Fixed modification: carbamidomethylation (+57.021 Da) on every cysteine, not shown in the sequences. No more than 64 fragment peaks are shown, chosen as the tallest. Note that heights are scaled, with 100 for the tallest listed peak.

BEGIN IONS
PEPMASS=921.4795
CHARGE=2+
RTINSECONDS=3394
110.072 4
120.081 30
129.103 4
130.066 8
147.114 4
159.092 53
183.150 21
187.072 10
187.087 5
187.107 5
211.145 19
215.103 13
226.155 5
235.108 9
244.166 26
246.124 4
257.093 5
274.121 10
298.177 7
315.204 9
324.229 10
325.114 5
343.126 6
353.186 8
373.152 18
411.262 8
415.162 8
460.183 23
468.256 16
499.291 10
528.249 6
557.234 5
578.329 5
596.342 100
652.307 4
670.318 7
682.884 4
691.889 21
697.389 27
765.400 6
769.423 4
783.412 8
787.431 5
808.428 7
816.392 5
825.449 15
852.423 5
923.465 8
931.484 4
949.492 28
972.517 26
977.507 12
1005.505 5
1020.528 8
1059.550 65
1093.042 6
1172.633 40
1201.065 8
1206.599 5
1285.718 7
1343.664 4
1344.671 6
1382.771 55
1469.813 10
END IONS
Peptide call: GEWSPILSFQTPPSAPK
P(correct): 0.99
Chemical formula: C86H128N20O25; Precursor mass error: +4.6 ppm; Bonds covered: 14 of 16; Source protein: Interleukin-27 receptor subunit alpha (IL27RA, Q6UWB1); Location: 218-234; Species: Homo sapiens; Residues whose order the peaks leave open: G1-E2, P13-S14
Fragment ions:
596.342  y6
1059.550  y10
1382.771  y13
159.092  imm W
1172.633  y11
120.081  imm F
697.389  y7
244.166  y2
972.517  y9
460.183  b4
183.150  PI-CO internal
691.889  y13++
211.145  PI internal
373.152  b3
825.449  y8
187.072  b2
324.229  PIL internal
499.291  y5
274.121  WS internal
1469.813  y14
315.204  y3
235.108  SF internal
411.262  SPIL internal
783.412  b7
353.186  PPSA internal
298.177  y3-NH3
670.318  b6
808.428  y8-NH3
1285.718  y12
1344.671  b12 isotope
765.400  b7-H2O
226.155  y2-H2O
852.423  b8-H2O
578.329  y6-H2O
557.234  b5
1343.664  b12
147.114  y1
682.884  y13-H2O++
246.124  WS-CO internal
129.103  y1-H2O
652.307  b6-H2O

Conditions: In terms of species, the sample is from Homo sapiens. Precursors were fragmented using HCD.